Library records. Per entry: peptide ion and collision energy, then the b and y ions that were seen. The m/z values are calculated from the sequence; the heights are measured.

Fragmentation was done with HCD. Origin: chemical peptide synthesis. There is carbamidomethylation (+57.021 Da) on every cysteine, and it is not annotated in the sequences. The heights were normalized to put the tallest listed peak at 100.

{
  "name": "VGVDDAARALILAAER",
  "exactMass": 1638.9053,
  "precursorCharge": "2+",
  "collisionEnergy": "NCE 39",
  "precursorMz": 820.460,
  "peaks": [[157.097,15,"b2+"],[175.119,85,"y1+"],[256.166,6,"b3+"],[304.162,6,"y2+"],[371.193,7,"b4+"],[375.199,9,"y3+"],[392.701,2,"b8++"],[428.220,8,"b9++"],[446.236,15,"y4+"],[484.762,7,"b10++"],[486.219,4,"b5+"],[506.817,4,"y9++"],[541.304,5,"b11++"],[542.335,4,"y10++"],[557.257,2,"b6+"],[559.320,22,"y5+"],[577.854,100,"y11++"],[597.846,2,"b12++"],[628.294,1,"b7+"],[633.364,1,"b13++"],[635.367,63,"y12++"],[672.404,18,"y6+"],[692.881,4,"y13++"],[742.415,2,"y14++"],[770.926,4,"y15++"],[784.395,8,"b8+"],[785.488,17,"y7+"],[855.432,7,"b9+"],[856.525,36,"y8+"],[968.516,16,"b10+"],[1081.600,17,"b11+"],[1194.684,8,"b12+"],[1265.721,6,"b13+"],[1336.758,5,"b14+"],[1384.754,1,"y13+"],[1465.801,8,"b15+"],[1483.823,5,"y14+"]]
}

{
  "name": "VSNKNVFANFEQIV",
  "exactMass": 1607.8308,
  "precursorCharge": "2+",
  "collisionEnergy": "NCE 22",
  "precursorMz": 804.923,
  "peaks": [[118.086,2,"y1+"],[187.108,2,"b2+"],[231.170,22,"y2+"],[301.151,1,"b3+"],[359.229,13,"y3+"],[429.246,4,"b4+"],[487.756,2,"b9++"],[488.271,6,"y4+"],[543.289,6,"b5+"],[561.291,5,"b10++"],[625.812,17,"b11++"],[635.340,8,"y5+"],[642.357,34,"b6+"],[689.841,100,"b12++"],[711.872,3,"y12++"],[746.383,76,"b13++"],[749.383,9,"y6+"],[755.388,3,"y13++"],[789.425,24,"b7+"],[820.420,9,"y7+"],[860.462,21,"b8+"],[967.488,10,"y8+"],[974.505,14,"b9+"],[1066.557,1,"y9+"],[1121.574,10,"b10+"],[1180.600,1,"y10+"],[1250.616,13,"b11+"],[1308.695,1,"y11+"],[1378.675,15,"b12+"]]
}

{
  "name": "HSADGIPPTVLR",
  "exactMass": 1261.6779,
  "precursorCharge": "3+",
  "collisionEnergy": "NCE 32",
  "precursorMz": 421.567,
  "peaks": [[175.119,11,"y1+"],[225.098,16,"b2+"],[288.203,3,"y2+"],[293.190,30,"y5++"],[341.716,65,"y6++"],[387.271,6,"y3+"],[411.162,6,"b4+"],[468.184,49,"b5+"],[488.319,19,"y4+"],[581.268,32,"b6+"],[585.372,100,"y5+"],[682.425,38,"y6+"]]
}

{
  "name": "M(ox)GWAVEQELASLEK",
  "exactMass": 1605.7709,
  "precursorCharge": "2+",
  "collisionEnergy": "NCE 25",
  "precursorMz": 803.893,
  "peaks": [[147.113,13,"y1+"],[205.064,19,"b2+"],[276.155,9,"y2+"],[389.239,10,"y3+"],[391.143,91,"b3+"],[462.181,46,"b4+"],[476.271,28,"y4+"],[547.309,18,"y5+"],[561.249,16,"b5+"],[660.393,12,"y6+"],[690.292,12,"b6+"],[701.864,15,"y12++"],[789.435,13,"y7+"],[818.350,6,"b7+"],[917.494,29,"y8+"],[1046.536,100,"y9+"],[1131.514,7,"b10+"],[1145.605,71,"y10+"],[1216.642,98,"y11+"],[1402.721,10,"y12+"],[1459.743,7,"y13+"]]
}

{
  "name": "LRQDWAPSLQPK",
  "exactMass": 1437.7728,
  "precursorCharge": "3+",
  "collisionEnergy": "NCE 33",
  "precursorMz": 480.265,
  "peaks": [[147.113,15,"y1+"],[244.166,44,"y2+"],[257.143,2,"b4++"],[270.192,7,"b2+"],[335.200,81,"y6++"],[350.182,15,"b5++"],[370.719,1,"y7++"],[372.224,7,"y3+"],[385.701,12,"b6++"],[398.251,11,"b3+"],[485.308,12,"y4+"],[513.278,74,"b4+"],[521.272,1,"y9++"],[572.340,41,"y5+"],[663.352,1,"y11++"],[669.393,100,"y6+"],[699.357,52,"b5+"],[740.430,4,"y7+"],[770.394,33,"b6+"]]
}

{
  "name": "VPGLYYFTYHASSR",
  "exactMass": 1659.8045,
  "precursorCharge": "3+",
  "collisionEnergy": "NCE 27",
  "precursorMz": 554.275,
  "peaks": [[175.119,2,"y1+"],[197.128,13,"b2+"],[254.150,6,"b3+"],[262.151,1,"y2+"],[279.143,17,"y5++"],[349.183,9,"y3+"],[360.675,7,"y6++"],[367.234,5,"b4+"],[411.199,5,"y7++"],[420.220,25,"y4+"],[484.733,17,"y8++"],[530.297,3,"b5+"],[557.279,27,"y5+"],[566.265,32,"y9++"],[621.303,3,"b10++"],[647.796,56,"y10++"],[656.822,2,"b11++"],[693.361,3,"b6+"],[704.338,21,"y11++"],[720.342,12,"y6+"],[732.849,100,"y12++"],[781.375,57,"y13++"],[821.390,16,"y7+"],[941.477,1,"b8+"],[968.458,17,"y8+"],[1104.540,2,"b9+"],[1131.522,10,"y9+"],[1294.585,3,"y10+"]]
}

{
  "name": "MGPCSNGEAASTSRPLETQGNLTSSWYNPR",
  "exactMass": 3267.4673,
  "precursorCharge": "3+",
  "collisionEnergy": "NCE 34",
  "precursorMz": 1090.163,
  "peaks": [[175.119,20,"y1+"],[189.069,17,"b2+"],[272.172,73,"y2+"],[286.122,42,"b3+"],[386.215,19,"y3+"],[446.153,15,"b4+"],[549.278,15,"y4+"],[735.357,13,"y5+"],[822.389,30,"y6+"],[909.421,53,"y7+"],[1010.469,83,"y8+"],[1053.522,21,"y18++"],[1104.046,23,"y19++"],[1123.553,14,"y9+"],[1147.562,56,"y20++"],[1218.599,100,"y22++"],[1237.596,13,"y10+"],[1283.120,31,"y23++"],[1294.617,34,"y11+"],[1311.631,85,"y24++"],[1360.606,46,"b26++"],[1368.652,41,"y25++"],[1412.168,67,"y26++"],[1422.676,13,"y12+"],[1492.184,23,"y27++"],[1523.724,25,"y13+"]]
}

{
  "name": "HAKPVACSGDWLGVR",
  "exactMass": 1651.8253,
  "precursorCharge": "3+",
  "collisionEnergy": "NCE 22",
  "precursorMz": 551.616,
  "peaks": [[175.119,20,"y1+"],[209.103,15,"b2+"],[267.163,9,"b5++"],[302.682,25,"b6++"],[315.690,8,"y5++"],[331.209,62,"y3+"],[337.198,8,"b3+"],[382.697,72,"b7++"],[426.213,30,"b8++"],[444.293,44,"y4+"],[445.230,6,"y8++"],[454.724,17,"b9++"],[512.237,100,"b10++"],[525.245,43,"y9++"],[533.319,15,"b5+"],[560.764,12,"y10++"],[604.357,30,"b6+"],[605.277,37,"b11++"],[658.824,14,"y12++"],[661.819,21,"b12++"],[690.330,15,"b13++"],[722.872,26,"y13++"],[739.864,12,"b14++"],[745.399,27,"y6+"],[758.390,51,"y14++"],[764.387,9,"b7+"],[802.421,65,"y7+"],[889.453,92,"y8+"],[1049.483,25,"y9+"],[1120.520,12,"y10+"],[1209.547,5,"b11+"]]
}

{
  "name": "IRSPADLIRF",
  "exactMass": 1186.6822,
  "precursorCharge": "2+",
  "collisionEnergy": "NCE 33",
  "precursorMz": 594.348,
  "peaks": [[166.086,19,"y1+"],[270.192,16,"b2+"],[322.187,6,"y2+"],[357.224,11,"b3+"],[377.216,3,"b7++"],[416.240,5,"y7++"],[435.271,3,"y3+"],[459.756,4,"y8++"],[511.809,28,"b9++"],[525.314,4,"b5+"],[537.806,3,"y9++"],[548.355,68,"y4+"],[640.341,100,"b6+"],[663.382,3,"y5+"],[734.420,6,"y6+"],[753.425,31,"b7+"],[831.472,32,"y7+"],[866.509,20,"b8+"],[918.504,58,"y8+"]]
}

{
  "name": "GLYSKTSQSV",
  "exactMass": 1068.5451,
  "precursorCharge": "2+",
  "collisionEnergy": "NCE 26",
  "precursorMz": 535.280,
  "peaks": [[118.086,20,"y1+"],[171.113,53,"b2+"],[205.118,66,"y2+"],[333.177,4,"y3+"],[334.176,20,"b3+"],[368.695,1,"y7++"],[420.209,3,"y4+"],[421.208,9,"b4+"],[433.224,4,"b8++"],[450.227,57,"y8++"],[476.740,8,"b9++"],[506.769,1,"y9++"],[521.257,7,"y5+"],[549.303,4,"b5+"],[649.352,23,"y6+"],[650.351,10,"b6+"],[736.384,80,"y7+"],[737.383,27,"b7+"],[865.441,27,"b8+"],[899.447,100,"y8+"],[952.473,12,"b9+"]]
}

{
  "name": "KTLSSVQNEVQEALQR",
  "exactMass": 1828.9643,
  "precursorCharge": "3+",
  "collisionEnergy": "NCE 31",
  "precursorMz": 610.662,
  "peaks": [[175.119,7,"y1+"],[230.150,1,"b2+"],[244.153,1,"y4++"],[303.178,9,"y2+"],[343.234,4,"b3+"],[372.704,4,"y6++"],[416.262,12,"y3+"],[422.238,1,"y7++"],[429.738,4,"b8++"],[430.266,3,"b4+"],[487.299,24,"y4+"],[494.259,12,"b9++"],[517.298,7,"b5+"],[543.781,1,"y9++"],[616.341,45,"y5+"],[672.344,2,"b12++"],[744.400,100,"y6+"],[843.468,29,"y7+"],[851.442,1,"y15++"],[858.468,13,"b8+"],[972.511,5,"y8+"],[987.511,26,"b9+"],[1086.554,14,"y9+"],[1086.579,14,"b10+"]]
}

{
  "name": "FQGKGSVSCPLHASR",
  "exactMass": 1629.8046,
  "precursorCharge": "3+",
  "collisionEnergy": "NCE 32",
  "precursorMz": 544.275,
  "peaks": [[175.119,18,"y1+"],[235.627,17,"y4++"],[262.151,10,"y2+"],[276.134,34,"b2+"],[333.188,30,"y3+"],[340.696,38,"y6++"],[352.690,5,"b7++"],[420.711,11,"y7++"],[464.227,15,"y8++"],[470.247,65,"y4+"],[513.761,7,"y9++"],[518.272,13,"b5+"],[557.277,7,"y10++"],[581.290,19,"b11++"],[583.331,19,"y5+"],[585.788,40,"y11++"],[649.835,18,"y12++"],[678.346,91,"y13++"],[680.384,100,"y6+"],[704.373,7,"b7+"],[742.375,5,"y14++"],[791.405,11,"b8+"],[840.414,14,"y7+"],[927.447,28,"y8+"],[951.435,12,"b9+"],[1026.515,7,"y9+"],[1161.572,5,"b11+"],[1170.568,13,"y11+"]]
}